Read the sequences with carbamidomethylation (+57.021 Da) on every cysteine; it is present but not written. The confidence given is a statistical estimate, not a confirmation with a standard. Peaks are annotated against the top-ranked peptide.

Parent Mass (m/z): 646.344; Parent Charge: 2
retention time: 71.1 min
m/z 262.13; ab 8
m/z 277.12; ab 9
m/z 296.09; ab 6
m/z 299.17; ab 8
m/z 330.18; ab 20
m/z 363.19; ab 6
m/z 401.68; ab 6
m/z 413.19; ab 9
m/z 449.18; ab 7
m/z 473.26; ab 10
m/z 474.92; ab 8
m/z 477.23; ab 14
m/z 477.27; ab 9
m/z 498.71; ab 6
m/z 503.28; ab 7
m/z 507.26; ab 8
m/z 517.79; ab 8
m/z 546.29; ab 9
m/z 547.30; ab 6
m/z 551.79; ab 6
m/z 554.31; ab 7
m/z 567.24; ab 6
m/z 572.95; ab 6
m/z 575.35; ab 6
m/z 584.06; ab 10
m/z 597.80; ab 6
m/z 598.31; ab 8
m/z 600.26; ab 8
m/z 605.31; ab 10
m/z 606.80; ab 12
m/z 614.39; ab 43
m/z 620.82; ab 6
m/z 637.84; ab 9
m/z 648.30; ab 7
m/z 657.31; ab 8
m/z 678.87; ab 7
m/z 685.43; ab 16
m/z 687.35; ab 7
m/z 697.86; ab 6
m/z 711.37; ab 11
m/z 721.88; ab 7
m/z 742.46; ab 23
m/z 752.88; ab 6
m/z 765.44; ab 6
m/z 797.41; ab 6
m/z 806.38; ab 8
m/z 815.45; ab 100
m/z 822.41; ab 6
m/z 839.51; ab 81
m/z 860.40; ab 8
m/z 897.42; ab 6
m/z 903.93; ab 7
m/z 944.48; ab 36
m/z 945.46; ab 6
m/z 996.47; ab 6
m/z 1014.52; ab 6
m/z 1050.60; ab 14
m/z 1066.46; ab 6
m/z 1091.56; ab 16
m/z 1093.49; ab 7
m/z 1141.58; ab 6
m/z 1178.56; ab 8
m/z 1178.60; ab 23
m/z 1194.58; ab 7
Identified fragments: 363.19 = y3 +TDK | 605.31 = y5 +EL | 815.45 = y7 +PI | 944.48 = y8 +E | 1091.56 = y9 +F | 546.29 = y9^2+ | 1178.60 = y10 +S | 477.23 = b4 | 330.18 = b3-H2O | 637.84 = p-NH3^2+
Match: LSFEPIELTDK (firm)
Mods: none
Calculated monoisotopic mass: 1290.6707 Da
Share of listed intensity explained: 31%
Cleavages seen: 6 of 10
Order not fixed by the main ion series: P5-I6, E7-L8, T9-K11

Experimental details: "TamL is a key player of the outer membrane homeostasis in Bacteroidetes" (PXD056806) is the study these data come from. Sample species: Flavobacterium johnsoniae. Outer membrane or OMV proteins digested by FASP with trypsin; nanoLC (C18 Aurora 25 cm, 60 min gradient) on timsTOF Pro with DDA-PASEF. Conditions of this sample: medium: CYE medium. Protein digestion was performed with trypsin. Instrument = timsTOF Pro.